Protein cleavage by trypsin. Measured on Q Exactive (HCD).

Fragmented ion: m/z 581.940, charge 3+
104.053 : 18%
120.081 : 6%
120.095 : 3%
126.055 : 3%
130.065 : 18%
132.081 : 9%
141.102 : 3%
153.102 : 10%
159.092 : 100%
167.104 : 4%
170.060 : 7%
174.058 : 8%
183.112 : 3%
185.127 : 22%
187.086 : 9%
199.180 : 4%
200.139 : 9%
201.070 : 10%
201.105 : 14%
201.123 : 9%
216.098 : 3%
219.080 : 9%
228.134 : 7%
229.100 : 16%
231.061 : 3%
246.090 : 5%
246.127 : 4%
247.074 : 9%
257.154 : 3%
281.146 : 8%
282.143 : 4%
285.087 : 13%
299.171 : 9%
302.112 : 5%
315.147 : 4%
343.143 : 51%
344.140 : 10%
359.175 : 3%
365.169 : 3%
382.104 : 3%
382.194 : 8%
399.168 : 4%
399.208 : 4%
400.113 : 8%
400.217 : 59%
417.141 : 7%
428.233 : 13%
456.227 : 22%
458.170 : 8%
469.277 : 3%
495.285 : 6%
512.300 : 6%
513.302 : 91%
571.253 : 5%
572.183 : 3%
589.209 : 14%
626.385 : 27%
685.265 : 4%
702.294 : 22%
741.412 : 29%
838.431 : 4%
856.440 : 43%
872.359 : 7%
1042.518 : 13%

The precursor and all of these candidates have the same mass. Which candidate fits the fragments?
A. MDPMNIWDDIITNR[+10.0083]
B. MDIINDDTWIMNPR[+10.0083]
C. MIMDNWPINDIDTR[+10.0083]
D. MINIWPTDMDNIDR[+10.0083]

Answer: A
Match counts for b and y ions: 12 for A, 3 for B, 3 for C and 3 for D.

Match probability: 99%
Fragment ions: imm. M (104.05) | imm. W (159.09) | y1 (185.13) | int(NI-CO) (200.14) | int(PM-CO) (201.11) | int(TN) (216.10) | a2 (219.08) | int(NI) (228.13) | int(PM) (229.10) | int(DD) (231.06) | int(MN) (246.09) | b2 (247.07) | y4^2 (257.15) | y2-NH3 (282.14) | y2 (299.17) | int(WD) (302.11) | int(PMN) (343.14) | int(MNI) (359.18) | y3 (400.22) | int(WDD) (417.14) | int(PMNI) (456.23) | int(DPMN) (458.17) | y4 (513.30) | b5-NH3 (572.18) | b5 (589.21) | y5 (626.39) | b6-NH3 (685.27) | b6 (702.29) | y6 (741.41) | y7-H2O (838.43) | y7 (856.44) | y8 (1042.52)